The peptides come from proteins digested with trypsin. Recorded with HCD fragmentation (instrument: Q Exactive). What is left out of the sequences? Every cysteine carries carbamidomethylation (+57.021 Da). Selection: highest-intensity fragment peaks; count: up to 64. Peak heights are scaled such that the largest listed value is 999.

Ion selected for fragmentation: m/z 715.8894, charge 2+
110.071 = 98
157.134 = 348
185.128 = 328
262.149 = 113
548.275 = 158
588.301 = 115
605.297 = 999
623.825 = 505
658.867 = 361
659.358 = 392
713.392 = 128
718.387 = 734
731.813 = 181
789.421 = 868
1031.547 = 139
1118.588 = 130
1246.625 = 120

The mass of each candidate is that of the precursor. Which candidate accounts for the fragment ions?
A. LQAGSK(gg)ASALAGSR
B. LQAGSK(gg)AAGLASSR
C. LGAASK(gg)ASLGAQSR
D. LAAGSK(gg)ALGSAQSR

Option D.

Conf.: 0.99
Matched peaks: 157.13 -> a2, 185.13 -> b2, 262.15 -> y2, 548.28 -> y5, 588.30 -> y11^2, 605.30 -> y6, 623.83 -> y12^2, 659.36 -> y13^2, 713.39 -> b7, 718.39 -> y7, 789.42 -> y8, 1031.55 -> y9, 1118.59 -> y10, 1246.63 -> y12